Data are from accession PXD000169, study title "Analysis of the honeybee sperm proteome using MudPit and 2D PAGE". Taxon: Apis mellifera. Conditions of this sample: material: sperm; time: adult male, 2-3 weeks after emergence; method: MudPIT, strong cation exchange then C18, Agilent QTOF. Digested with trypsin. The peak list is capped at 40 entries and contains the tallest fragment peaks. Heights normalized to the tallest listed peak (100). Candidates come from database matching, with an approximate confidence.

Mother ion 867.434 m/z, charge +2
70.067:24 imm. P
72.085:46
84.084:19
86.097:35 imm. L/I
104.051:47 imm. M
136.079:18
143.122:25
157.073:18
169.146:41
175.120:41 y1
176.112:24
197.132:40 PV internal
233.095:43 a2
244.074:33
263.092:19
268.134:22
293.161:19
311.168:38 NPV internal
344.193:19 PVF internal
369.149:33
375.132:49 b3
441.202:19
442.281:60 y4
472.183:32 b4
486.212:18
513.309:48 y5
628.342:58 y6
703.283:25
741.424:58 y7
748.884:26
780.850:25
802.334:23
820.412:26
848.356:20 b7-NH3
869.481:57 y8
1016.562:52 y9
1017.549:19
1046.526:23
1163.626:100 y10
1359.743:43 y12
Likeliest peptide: MENPVFFQLDAPAVR (very strong)
Modified residues: none
Formula: C79H120N20O22S
Calculated monoisotopic mass: 1732.8607 Da
Share of listed intensity explained: 62%
Cleavages seen: 10 of 14
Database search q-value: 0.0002
From protein: Pyruvate dehydrogenase E1 component subunit beta (LOC412522, A0A7M7RBA3)
Cleavage: one end was not made by the enzyme
Order not fixed by the main ion series: M1-N3, P12-V14